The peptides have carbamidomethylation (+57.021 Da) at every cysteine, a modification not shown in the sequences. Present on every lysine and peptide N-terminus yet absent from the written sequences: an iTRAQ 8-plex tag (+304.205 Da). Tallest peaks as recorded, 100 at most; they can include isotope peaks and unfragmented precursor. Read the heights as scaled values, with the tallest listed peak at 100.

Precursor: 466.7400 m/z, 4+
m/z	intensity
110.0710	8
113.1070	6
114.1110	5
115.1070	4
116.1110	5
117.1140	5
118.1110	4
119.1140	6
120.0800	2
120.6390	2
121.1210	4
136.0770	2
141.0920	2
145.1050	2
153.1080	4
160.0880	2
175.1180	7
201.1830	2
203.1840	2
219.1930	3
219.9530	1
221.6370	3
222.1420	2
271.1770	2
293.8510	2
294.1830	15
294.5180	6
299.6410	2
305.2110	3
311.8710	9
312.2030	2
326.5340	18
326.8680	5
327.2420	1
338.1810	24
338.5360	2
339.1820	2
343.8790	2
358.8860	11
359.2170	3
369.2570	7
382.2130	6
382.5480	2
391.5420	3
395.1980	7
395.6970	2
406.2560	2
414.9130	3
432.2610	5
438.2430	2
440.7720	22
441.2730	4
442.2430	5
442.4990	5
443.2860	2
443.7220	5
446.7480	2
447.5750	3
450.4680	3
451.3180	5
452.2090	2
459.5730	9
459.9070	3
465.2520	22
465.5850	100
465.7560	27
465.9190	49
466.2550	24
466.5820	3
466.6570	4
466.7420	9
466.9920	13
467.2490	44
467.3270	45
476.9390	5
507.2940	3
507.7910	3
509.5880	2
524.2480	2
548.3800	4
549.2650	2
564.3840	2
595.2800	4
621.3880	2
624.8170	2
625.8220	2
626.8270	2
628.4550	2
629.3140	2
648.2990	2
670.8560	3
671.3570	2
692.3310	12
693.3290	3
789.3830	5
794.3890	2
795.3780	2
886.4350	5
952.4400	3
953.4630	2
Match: RRPPS[Phospho]PPPAADYR
Confidence: 0.99
Modified residues: phosphorylation on S5
Elemental formula: C72[13C]7H127N25[15N]O24P
Bonds covered: 8 of 12
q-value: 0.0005
Source protein: RRM domain-containing protein (PHATRDRAFT_47737, B7G4Q6)
Neutral mass: 1862.931 Da
What each peak is: 338.1810 is y2 | 440.7720 is b5-H3PO4^2+ | 466.9920 is precursor^4+ M+1 | 692.3310 is y6 | 466.7420 is precursor^4+ | 395.1980 is y7^2+ | 175.1180 is y1 | 119.1140 is reporter ion | 113.1070 is reporter ion | 442.2430 is precursor-H3PO4^4+ | 886.4350 is y8 | 789.3830 is y7 | 114.1110 is reporter ion | 117.1140 is reporter ion | 443.7220 is y8^2+ | 116.1110 is reporter ion | 595.2800 is y5 | 121.1210 is reporter ion | 115.1070 is reporter ion | 118.1110 is reporter ion | 441.2730 is b5-H3PO4^2+ M+1 | 391.5420 is b7^3+ | 447.5750 is b9^3+ | 693.3290 is y6 M+1 | 670.8560 is b9^2+ | 305.2110 is intact tag | 406.2560 is b4^2+ | 339.1820 is y2 M+1 | 136.0770 is immonium Y | 395.6970 is y7^2+ M+1 | 524.2480 is y4 | 452.2090 is PPAAD internal | 271.1770 is b4^3+ | 549.2650 is PPPAAD internal | 671.3570 is b9^2+ M+1 | 509.5880 is b11^3+

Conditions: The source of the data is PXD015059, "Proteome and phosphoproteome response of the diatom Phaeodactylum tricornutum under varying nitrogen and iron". The origin of the sample is Phaeodactylum tricornutum. Sample details: material: cells. Protein digestion was performed with trypsin. The experiment used LTQ Orbitrap Velos as its mass spectrometer.